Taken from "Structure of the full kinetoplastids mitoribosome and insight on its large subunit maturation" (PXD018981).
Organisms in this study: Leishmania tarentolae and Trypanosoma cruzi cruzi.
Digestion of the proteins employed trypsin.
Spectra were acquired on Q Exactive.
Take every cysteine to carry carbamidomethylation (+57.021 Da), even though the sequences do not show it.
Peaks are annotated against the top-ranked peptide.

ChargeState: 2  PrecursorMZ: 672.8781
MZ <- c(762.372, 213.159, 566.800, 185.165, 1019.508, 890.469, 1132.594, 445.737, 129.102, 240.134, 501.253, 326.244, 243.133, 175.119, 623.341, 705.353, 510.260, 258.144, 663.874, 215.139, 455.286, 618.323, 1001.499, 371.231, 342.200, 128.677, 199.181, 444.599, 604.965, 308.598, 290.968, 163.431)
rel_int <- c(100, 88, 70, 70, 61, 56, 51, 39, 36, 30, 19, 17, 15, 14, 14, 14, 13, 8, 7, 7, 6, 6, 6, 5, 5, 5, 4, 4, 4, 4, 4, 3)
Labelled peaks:
- 175.119: y1 +R
- 618.323: y5
- 705.353: y6 +S
- 762.372: y7 +G
- 890.469: y8 +K
- 445.737: y8++
- 1019.508: y9 +E
- 510.260: y9++
- 1132.594: y10 +I
- 566.800: y10++
- 623.341: y11++ +I
- 213.159: b2 +VI
- 326.244: b3 +I
- 455.286: b4 +E
- 1001.499: y9-H2O
- 501.253: y9-H2O++
- 185.165: a2
- 663.874: precursor-H2O++
- 215.139: IE-CO internal
- 240.134: EK-H2O internal
- 243.133: IE internal
- 258.144: EK internal
- 371.231: IEK internal
Sequence: VIIEKGSSNLER - high
Elemental formula: C57H101N17O20
Cleavages seen: 8 of 11
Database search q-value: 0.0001
Neutral mass: 1343.742 Da